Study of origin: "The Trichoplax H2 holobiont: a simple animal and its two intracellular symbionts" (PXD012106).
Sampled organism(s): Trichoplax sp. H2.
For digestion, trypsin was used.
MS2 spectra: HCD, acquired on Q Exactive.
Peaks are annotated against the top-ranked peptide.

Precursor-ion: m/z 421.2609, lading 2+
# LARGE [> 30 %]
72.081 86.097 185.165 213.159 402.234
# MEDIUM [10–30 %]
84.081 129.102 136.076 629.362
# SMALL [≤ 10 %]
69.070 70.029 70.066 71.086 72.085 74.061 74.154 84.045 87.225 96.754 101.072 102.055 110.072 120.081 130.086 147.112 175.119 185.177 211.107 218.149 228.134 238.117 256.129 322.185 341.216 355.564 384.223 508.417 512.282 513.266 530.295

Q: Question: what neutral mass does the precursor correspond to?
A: The value is 840.507 Da, the product of (m/z − 1.00728) and 2.

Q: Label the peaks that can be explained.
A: 147.11 [y1], 218.15 [y2], 402.23 [y4], 530.30 [y5], 629.36 [y6], 213.16 [b2], 129.10 [y1-H2O], 130.09 [y1-NH3], 384.22 [y4-H2O], 512.28 [y5-H2O], 513.27 [y5-NH3], 185.17 [a2], 228.13 [int(VQ)], 238.12 [int(PSA-H2O)], 256.13 [int(PSA)], 341.22 [int(IVQ)], 70.07 [imm(P)], 72.08 [imm(V)], 84.05 [imm(Q-NH3)], 84.08 [imm(K-NH3)], 86.10 [imm(L/I)], 101.07 [imm(Q)]

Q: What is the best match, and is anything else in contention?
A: VIVQPSAK - very strong

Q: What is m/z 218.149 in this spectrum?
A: m/z 218.149, ion y2, the last 2 residues (AK), charge 1+.